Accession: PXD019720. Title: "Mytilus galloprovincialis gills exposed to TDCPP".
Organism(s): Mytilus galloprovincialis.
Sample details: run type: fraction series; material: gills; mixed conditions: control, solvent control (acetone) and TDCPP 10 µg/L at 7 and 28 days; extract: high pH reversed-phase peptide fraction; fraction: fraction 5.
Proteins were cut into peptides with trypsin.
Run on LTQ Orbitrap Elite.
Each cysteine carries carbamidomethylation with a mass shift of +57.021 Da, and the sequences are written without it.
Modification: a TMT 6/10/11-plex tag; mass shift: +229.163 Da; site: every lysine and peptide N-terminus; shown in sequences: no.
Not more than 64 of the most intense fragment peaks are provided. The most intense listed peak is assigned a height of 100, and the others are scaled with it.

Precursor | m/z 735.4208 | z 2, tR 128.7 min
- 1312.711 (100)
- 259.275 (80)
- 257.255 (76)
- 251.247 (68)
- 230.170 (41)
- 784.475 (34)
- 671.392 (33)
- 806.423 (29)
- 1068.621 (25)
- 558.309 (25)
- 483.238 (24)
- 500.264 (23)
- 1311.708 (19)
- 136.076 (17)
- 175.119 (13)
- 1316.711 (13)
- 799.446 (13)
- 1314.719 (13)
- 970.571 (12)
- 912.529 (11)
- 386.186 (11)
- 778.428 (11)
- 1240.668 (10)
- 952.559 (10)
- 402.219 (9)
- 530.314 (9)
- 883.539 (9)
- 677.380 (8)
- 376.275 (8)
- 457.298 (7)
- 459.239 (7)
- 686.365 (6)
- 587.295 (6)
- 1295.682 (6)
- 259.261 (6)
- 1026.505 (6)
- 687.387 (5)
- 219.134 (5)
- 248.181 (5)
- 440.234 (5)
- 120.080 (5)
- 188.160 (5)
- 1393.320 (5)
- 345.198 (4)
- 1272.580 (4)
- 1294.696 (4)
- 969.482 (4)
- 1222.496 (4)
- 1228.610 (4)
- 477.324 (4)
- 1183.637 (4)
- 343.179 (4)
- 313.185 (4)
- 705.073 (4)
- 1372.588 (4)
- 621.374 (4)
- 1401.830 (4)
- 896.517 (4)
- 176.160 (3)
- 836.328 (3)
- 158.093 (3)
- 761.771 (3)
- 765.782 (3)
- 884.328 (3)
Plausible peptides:
1. GDGVILVSPPMR [secure]
Molecular formula: C62[13C]4H113N16[15N]O18S | Calculated mass: 1468.8275 Da | Share of listed intensity explained: 36% | Cleavages seen: 9 of 11 | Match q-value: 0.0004 | Measured neutral mass: 1468.827 Da | Order not shown by the fragments: P9-M11
What each peak is: 175.119 = y1, 500.264 = y4, 587.295 = y5, 686.365 = y6, 799.446 = y7, 912.529 = y8, 1068.621 = y10, 1183.637 = y11, 402.219 = b2, 459.239 = b3, 558.309 = b4, 671.392 = b5, 784.475 = b6, 883.539 = b7, 970.571 = b8, 158.093 = y1-NH3, 386.186 = y3-NH3, 483.238 = y4-NH3, 952.559 = b8-H2O, 530.314 = a4, 230.170 = whole tag